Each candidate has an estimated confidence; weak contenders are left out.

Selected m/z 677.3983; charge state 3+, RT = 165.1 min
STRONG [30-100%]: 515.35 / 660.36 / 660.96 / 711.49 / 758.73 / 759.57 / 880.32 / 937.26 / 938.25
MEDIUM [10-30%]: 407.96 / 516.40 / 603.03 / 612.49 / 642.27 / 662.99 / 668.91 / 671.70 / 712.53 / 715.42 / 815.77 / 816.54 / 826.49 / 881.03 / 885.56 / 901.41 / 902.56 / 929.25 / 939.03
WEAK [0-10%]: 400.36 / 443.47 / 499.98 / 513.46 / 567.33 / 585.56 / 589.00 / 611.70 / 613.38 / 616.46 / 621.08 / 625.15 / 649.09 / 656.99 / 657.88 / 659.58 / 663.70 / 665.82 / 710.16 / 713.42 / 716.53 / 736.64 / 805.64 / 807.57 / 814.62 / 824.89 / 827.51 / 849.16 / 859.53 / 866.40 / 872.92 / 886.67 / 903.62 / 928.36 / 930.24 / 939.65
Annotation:
m/z 660.36: b11++
m/z 758.73: y14++
m/z 711.49: y6
m/z 880.32: b15++
m/z 515.35: b3
m/z 712.53: y6 M+1
m/z 671.70: precursor-H2O+++
m/z 715.42: b5
m/z 612.49: y5
m/z 885.56: b7
m/z 516.40: b3 M+1
m/z 710.16: b12++
m/z 814.62: b6
m/z 716.53: b5 M+1
m/z 886.67: b7 M+1
m/z 513.46: y4
m/z 613.38: y5 M+1
m/z 616.46: b4
Assignment: [+229.1629]-GLDTVVALLADVVLQPR with a sodium ion in place of a proton (+21.982 Da) (unlocalised) (90%)
Source protein: Mitochondrial-processing peptidase subunit alpha (PMPCA, Q10713) | Residues: 159-175 | Species: Homo sapiens

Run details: Sample source (organism): Homo sapiens. The proteins were cleaved with trypsin. Acquisition details: instrument Orbitrap Fusion Lumos, fragmentation CID. Fragment masses are of low resolution, good to about 0.5 m/z.